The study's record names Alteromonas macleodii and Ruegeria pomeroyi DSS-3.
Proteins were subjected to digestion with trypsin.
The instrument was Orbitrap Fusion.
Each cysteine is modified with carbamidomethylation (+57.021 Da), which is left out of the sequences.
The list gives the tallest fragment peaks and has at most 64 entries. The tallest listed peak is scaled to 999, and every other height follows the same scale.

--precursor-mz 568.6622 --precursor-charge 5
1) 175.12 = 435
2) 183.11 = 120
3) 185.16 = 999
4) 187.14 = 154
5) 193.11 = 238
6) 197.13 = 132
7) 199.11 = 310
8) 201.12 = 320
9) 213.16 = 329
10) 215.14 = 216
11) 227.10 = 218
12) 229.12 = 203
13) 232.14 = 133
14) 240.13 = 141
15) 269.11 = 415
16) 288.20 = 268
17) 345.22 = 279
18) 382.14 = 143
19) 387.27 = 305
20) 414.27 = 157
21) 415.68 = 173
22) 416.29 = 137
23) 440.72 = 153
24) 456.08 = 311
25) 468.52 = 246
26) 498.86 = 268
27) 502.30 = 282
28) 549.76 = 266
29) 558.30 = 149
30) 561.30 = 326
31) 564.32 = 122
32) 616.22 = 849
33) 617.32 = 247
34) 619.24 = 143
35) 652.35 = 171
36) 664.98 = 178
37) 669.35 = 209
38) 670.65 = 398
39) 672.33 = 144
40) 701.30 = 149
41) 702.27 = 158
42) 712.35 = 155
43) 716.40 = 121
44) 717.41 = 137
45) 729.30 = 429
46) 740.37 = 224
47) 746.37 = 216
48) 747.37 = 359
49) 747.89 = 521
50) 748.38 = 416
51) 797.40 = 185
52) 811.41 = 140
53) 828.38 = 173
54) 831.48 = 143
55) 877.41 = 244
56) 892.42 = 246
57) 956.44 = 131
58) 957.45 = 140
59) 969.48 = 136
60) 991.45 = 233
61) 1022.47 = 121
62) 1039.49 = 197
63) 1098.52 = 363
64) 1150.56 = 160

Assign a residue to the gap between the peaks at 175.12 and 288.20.
Spacing 113.08 -> leucine or isoleucine (L/I), residue mass 113.08.

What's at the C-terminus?
Arginine, symbol R.

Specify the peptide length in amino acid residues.
A total of 24 residues.

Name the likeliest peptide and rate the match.
1. HMMTDLTPEKDGQINHNMEDDVIR [very strong, 99%]

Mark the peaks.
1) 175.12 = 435 y1
2) 183.11 = 120 ?
3) 185.16 = 999 ?
4) 187.14 = 154 ?
5) 193.11 = 238 ?
6) 197.13 = 132 ?
7) 199.11 = 310 ?
8) 201.12 = 320 ?
9) 213.16 = 329 ?
10) 215.14 = 216 ?
11) 227.10 = 218 ?
12) 229.12 = 203 ?
13) 232.14 = 133 ?
14) 240.13 = 141 ?
15) 269.11 = 415 b2
16) 288.20 = 268 y2
17) 345.22 = 279 ?
18) 382.14 = 143 b3-H2O
19) 387.27 = 305 y3
20) 414.27 = 157 ?
21) 415.68 = 173 b7 2+
22) 416.29 = 137 ?
23) 440.72 = 153 ?
24) 456.08 = 311 ?
25) 468.52 = 246 ?
26) 498.86 = 268 ?
27) 502.30 = 282 y4
28) 549.76 = 266 ?
29) 558.30 = 149 ?
30) 561.30 = 326 ?
31) 564.32 = 122 ?
32) 616.22 = 849 b5
33) 617.32 = 247 y5
34) 619.24 = 143 ?
35) 652.35 = 171 ?
36) 664.98 = 178 ?
37) 669.35 = 209 ?
38) 670.65 = 398 y17 3+
39) 672.33 = 144 ?
40) 701.30 = 149 ?
41) 702.27 = 158 ?
42) 712.35 = 155 ?
43) 716.40 = 121 ?
44) 717.41 = 137 ?
45) 729.30 = 429 b6
46) 740.37 = 224 ?
47) 746.37 = 216 y6
48) 747.37 = 359 ?
49) 747.89 = 521 ?
50) 748.38 = 416 ?
51) 797.40 = 185 ?
52) 811.41 = 140 ?
53) 828.38 = 173 y14 2+
54) 831.48 = 143 ?
55) 877.41 = 244 y7
56) 892.42 = 246 y15 2+
57) 956.44 = 131 ?
58) 957.45 = 140 ?
59) 969.48 = 136 ?
60) 991.45 = 233 y8
61) 1022.47 = 121 ?
62) 1039.49 = 197 ?
63) 1098.52 = 363 ?
64) 1150.56 = 160 ?

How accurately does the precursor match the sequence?
Theoretical m/z = 568.6620, thus error = +0.4 ppm.

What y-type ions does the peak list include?
y1, y2, y3, y4, y5, y6, y7, y8, y14, y15 and y17.

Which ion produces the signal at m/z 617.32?
The ion observed at m/z 617.32 is y5. It represents the last 5 residues (DDVIR), charge 1+.

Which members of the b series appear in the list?
b2, b5, b6 and b7.